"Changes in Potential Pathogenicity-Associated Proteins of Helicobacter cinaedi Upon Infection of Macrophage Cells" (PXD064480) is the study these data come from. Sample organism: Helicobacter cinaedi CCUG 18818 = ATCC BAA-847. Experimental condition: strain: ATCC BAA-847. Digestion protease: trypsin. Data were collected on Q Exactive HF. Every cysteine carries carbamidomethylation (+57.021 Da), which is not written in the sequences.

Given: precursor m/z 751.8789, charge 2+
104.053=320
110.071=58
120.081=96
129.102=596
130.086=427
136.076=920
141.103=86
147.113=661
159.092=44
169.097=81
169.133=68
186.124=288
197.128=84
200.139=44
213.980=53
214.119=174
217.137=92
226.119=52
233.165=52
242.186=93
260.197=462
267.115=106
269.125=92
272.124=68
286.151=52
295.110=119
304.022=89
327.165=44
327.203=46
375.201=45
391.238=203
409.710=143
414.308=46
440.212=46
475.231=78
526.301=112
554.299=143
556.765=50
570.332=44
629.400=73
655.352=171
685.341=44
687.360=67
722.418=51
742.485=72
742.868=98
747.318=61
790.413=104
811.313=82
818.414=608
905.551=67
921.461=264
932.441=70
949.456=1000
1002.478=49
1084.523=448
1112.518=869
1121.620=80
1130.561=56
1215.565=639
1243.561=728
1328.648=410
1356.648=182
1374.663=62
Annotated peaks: 147.113 y_1 +K, 260.197 y_2 +L, 391.238 y_3 +M, 554.299 y_4 +Y, 685.341 y_5 +M, 687.360 y_11 2+, 286.151 b_2 +ER, 655.352 b_6, 818.414 b_7 +Y, 409.710 b_7 2+, 949.456 b_8 +M, 475.231 b_8 2+, 1112.518 b_9 +Y, 556.765 b_9 2+, 1243.561 b_10 +M, 1356.648 b_11 +L, 129.102 y_1-H2O, 130.086 y_1-NH3, 242.186 y_2-H2O, 269.125 b_2-NH3, 921.461 a_8, 1084.523 a_9, 1215.565 a_10, 1328.648 a_11, 742.868 precursor-H2O 2+, 186.124 internal-VN-CO, 214.119 internal-VN, 267.115 internal-YM-CO, 295.110 internal-YM, 104.053 imm. M, 136.076 imm. Y
Leading candidate: ERVNVGYMYMLK
Est. probability: 0.99
Other possibilities: none found
Mods: none
Theoretical neutral mass: 1501.7421 Da
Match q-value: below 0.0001
Precursor neutral mass: 1501.743 Da